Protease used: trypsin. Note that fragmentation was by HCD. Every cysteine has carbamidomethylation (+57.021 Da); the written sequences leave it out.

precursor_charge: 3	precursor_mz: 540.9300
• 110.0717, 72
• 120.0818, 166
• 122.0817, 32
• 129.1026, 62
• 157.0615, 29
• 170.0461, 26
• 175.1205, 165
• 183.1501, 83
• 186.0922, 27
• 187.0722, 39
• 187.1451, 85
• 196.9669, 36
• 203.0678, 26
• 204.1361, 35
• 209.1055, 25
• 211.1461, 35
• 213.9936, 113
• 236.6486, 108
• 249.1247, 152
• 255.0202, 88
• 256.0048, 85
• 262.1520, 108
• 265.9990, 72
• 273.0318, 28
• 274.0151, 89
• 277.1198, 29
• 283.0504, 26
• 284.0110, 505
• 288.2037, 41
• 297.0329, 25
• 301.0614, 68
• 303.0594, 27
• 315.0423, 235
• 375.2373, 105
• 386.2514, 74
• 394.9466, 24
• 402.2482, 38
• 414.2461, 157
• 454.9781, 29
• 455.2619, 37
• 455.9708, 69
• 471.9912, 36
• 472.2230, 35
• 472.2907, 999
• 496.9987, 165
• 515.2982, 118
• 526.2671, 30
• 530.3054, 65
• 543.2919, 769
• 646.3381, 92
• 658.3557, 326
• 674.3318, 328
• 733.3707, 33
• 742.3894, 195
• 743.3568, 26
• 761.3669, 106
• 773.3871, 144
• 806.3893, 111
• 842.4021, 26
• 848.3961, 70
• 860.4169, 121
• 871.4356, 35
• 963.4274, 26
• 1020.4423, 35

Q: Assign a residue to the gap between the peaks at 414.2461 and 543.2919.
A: The two peaks differ by 129.0458; this matches glutamate (E), residue mass 129.0426.

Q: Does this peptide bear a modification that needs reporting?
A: Nope.

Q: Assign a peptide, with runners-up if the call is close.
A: RGSLEMSSDGEPLSR
Est. probability: 99%
Competing matches: none found

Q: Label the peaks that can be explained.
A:
  472.2907 y4
  543.2919 b5
  674.3318 b6
  658.3557 y6
  175.1205 y1
  414.2461 b4
  773.3871 y7
  860.4169 y8
  515.2982 a5
  262.1520 y2
  236.6486 y4²⁺
  761.3669 b7
  375.2373 y3
  646.3381 a6
  183.1501 internal PL-CO
  386.2514 a4
  848.3961 b8
  187.0722 internal GE
  455.2619 y4-NH3
  1020.4423 b10
  211.1461 internal PL
  733.3707 a7
  526.2671 b5-NH3
  743.3568 b7-H2O
  842.4021 y8-H2O
  963.4274 b9
  203.0678 internal SD

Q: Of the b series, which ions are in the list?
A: b4, b5, b6, b7, b8, b9 and b10.

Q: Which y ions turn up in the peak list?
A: y1, y2, y3, y4, y6, y7 and y8.

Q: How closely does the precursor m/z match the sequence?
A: Expected m/z 540.9264; deviation +6.7 ppm.